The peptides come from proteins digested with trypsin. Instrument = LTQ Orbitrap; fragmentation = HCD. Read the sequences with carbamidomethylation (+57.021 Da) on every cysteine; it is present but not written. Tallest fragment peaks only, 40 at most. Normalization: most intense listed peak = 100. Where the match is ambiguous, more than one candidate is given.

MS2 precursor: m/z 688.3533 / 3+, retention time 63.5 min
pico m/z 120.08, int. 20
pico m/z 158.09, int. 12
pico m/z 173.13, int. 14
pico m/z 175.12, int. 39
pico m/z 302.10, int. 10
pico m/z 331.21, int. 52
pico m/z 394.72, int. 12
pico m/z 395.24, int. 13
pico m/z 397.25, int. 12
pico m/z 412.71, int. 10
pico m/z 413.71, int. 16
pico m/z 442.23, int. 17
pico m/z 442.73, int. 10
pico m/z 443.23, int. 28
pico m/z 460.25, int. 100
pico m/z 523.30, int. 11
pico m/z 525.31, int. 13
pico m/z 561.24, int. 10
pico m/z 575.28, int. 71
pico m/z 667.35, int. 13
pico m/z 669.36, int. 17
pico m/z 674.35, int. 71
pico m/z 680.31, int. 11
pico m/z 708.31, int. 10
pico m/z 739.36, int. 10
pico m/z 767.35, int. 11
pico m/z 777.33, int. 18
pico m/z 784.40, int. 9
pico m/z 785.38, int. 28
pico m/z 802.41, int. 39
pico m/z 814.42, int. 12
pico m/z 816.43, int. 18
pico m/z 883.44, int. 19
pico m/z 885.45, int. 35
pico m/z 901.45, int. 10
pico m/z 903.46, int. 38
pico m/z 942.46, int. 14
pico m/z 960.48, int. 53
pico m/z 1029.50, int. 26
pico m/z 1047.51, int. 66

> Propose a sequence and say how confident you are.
{"[+32.0564]-NLHQSGFSLSGTQVDEGVR": "90%"}

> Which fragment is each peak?
120.08 (F immonium), 158.09 (y1-NH3), 175.12 (y1), 302.10 (int DEG), 331.21 (y3), 397.25 (b3), 443.23 (y4-NH3), 460.25 (y4), 525.31 (b4), 575.28 (y5), 669.36 (b6), 674.35 (y6), 784.40 (y7-H2O), 785.38 (y7-NH3), 802.41 (y7), 816.43 (b7), 885.45 (b8-H2O), 903.46 (b8), 942.46 (y9-H2O), 960.48 (y9), 1029.50 (y10-H2O), 1047.51 (y10)

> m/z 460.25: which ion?
m/z 460.25 is labelled y4, which refers to the last 4 residues (EGVR), charge 1+.